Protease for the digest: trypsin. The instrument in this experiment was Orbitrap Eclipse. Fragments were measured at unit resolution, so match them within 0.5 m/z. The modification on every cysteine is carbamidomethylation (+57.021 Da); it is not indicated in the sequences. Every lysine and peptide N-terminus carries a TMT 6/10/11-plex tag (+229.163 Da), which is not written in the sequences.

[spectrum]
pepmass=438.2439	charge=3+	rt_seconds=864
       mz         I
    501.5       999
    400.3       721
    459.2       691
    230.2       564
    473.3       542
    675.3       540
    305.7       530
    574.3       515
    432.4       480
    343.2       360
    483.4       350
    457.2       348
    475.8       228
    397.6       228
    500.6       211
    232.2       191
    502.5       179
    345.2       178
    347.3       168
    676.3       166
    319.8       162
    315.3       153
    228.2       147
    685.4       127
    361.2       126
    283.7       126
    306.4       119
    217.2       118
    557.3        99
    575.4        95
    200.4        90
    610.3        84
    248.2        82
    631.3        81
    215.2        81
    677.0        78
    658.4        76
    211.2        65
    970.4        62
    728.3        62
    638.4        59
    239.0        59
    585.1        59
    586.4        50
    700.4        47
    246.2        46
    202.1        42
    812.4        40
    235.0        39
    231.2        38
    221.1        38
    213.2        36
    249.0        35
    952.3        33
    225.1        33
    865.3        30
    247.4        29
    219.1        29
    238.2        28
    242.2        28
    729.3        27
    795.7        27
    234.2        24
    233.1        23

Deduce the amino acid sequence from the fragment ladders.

The precursor's neutral mass is 1311.710 Da, given m/z 438.2439 and charge 3+.

y series | from C-terminus | start H2O + H+ (19.018):
y2 232.2: +213.2 = a gap, perhaps G + R, or N + V
y3 345.2: +113.0 = L/I
y4 459.2: +114.0 = N
y5 574.3: +115.1 = D
y6 675.3: +101.0 = T
y7 812.4: +137.1 = H
y9 970.4: +158.0 = a gap, perhaps A + S, or G + T
Remainder from the last y ion to MH+: 342.3 = L/I with the terminal +229.16

b series from the N-terminal end, starting value H+ (1.007):
b1 343.2: +342.2 = L/I with the terminal +229.16
b2 400.3: +57.1 = G
b3 501.5: +101.2 = T
b4 638.4: +136.9 = H

Reading, N- to C-terminus: LGTHTDNL[213.2] (unresolved stretches are given as masses). Any L could be I.

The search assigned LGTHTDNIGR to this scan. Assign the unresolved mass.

GR weighs 213.123, for the gap of 213.2.
The whole peptide comes to 1311.710 Da, against 1311.710 measured.

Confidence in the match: 0.99
Annotated peaks: y2 232.2, y3 345.2, y4 459.2, y4(2+) 230.2, y5 574.3, y6 675.3, y7 812.4, y8(2+) 457.2, y9 970.4, b1 343.2, b2 400.3, b3 501.5, b4 638.4, b4(2+) 319.8, b3-H2O 483.4, b5-H2O(2+) 361.2, b7-H2O(2+) 475.8, a1 315.3, a3 473.3, precursor-H2O(3+) 432.4, b3 13C 502.5, y5 13C 575.4, y6 13C 676.3